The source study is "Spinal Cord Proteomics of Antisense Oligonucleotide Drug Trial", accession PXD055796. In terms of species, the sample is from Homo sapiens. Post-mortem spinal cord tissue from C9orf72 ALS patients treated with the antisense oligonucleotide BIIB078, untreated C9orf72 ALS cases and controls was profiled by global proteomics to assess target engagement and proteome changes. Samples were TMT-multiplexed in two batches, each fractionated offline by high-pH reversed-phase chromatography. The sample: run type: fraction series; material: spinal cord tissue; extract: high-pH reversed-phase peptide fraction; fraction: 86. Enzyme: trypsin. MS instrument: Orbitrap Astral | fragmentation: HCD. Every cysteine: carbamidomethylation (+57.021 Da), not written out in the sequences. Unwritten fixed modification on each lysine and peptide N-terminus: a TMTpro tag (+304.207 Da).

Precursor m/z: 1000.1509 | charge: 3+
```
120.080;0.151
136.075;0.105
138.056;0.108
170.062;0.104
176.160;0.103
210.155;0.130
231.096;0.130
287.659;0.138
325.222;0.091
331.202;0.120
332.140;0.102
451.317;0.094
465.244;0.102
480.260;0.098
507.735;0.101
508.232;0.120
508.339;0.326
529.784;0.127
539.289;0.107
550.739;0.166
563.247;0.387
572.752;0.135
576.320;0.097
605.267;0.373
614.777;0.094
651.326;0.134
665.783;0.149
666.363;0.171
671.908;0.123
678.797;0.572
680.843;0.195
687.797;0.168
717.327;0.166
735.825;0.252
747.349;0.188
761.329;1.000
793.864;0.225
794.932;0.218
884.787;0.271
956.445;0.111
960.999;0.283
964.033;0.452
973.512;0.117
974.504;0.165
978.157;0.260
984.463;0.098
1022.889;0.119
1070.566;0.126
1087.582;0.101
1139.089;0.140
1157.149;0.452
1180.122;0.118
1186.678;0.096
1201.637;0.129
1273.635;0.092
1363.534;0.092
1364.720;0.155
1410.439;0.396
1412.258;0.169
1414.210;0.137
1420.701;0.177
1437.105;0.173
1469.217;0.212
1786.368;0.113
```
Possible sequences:
1. CHDYYTTEFLYNLYSSEGK - confident, 99%
Modifications: only the fixed ones
Molecular formula: C124[13C]14H198N26[15N]4O42S
Monoisotopic mass: 2997.4352 Da
Backbone bonds with an ion: 10 of 18
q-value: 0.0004
From protein: ATP-dependent 6-phosphofructokinase, liver type (PFKL, P17858)
Organism: Homo sapiens
Order not shown by the fragments: H2-D3, Y4-T6, T7-E8, L10-Y11, Y14-E17
Annotation:
F immonium	120.080
Y immonium	136.075
y1	451.317
b1	465.244
y2	508.339
b6++	572.752
b8-H2O++	678.797
b8++	687.797
b3	717.327
b9++	761.329
y6	974.504
y7-NH3	1070.566
y7	1087.582
y8	1201.637